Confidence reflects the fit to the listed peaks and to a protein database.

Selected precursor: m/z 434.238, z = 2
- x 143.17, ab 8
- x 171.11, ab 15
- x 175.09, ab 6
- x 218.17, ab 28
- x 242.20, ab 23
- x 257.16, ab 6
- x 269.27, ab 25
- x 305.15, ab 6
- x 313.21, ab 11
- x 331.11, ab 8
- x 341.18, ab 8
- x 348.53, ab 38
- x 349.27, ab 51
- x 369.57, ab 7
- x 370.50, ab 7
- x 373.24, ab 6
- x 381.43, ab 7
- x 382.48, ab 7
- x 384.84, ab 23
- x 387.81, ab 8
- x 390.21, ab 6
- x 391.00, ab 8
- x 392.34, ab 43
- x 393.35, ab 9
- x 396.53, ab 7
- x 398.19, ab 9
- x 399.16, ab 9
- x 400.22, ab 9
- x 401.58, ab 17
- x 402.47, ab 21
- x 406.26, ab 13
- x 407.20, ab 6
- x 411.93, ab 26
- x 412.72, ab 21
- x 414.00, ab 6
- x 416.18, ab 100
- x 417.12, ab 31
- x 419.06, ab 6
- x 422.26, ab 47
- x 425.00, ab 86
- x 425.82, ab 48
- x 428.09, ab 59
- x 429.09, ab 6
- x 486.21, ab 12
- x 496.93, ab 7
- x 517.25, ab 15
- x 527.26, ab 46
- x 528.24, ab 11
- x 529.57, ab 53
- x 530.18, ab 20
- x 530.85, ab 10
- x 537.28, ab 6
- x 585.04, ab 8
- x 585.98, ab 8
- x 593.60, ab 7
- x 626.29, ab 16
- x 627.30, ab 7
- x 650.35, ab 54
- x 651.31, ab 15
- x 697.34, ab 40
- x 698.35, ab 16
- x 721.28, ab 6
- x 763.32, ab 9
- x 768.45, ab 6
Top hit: VAAVGHDAK
Conf.: 99%
Molecular formula: C37H62N12O12
Intensity explained: 39%
Backbone bonds with an ion: 7 of 8
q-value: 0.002
From protein: Cell shape-determining protein MreB (mreB, P0A9X4)
Protein positions: 52-60
Measured neutral mass: 866.461 Da
Order not shown by the fragments: H6-D7
Fragment ions: 143.17 a2, 171.11 b2, 218.17 y2, 242.20 b3, 313.21 a4, 341.18 b4, 349.27 y7^2, 384.84 y8^2, 398.19 b5, 425.00 precursor-H2O^2, 517.25 b6-H2O, 527.26 y5, 528.24 y5 isotope, 626.29 y6, 627.30 y6 isotope, 650.35 b7, 651.31 b7 isotope, 697.34 y7, 698.35 y7 isotope, 721.28 b8, 768.45 y8

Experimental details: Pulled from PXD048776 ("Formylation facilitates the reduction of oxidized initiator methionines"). Sample source (organism): Escherichia coli. In vitro reduction of oxidized formylated substrate by MsrA or MsrB; peptides analysed on a 30 cm C18 nanoLC column with an Easy nLC-1200 coupled to an Orbitrap Fusion Lumos, positive mode, data-dependent acquisition with CID ion-trap MS2. Recorded for this sample: method: C18 nanoLC, Orbitrap Fusion Lumos, positive mode, DDA CID. The peptides result from digestion with trypsin. Fragmentation used: CID. The fragment scans are low resolution (about ±0.5 m/z).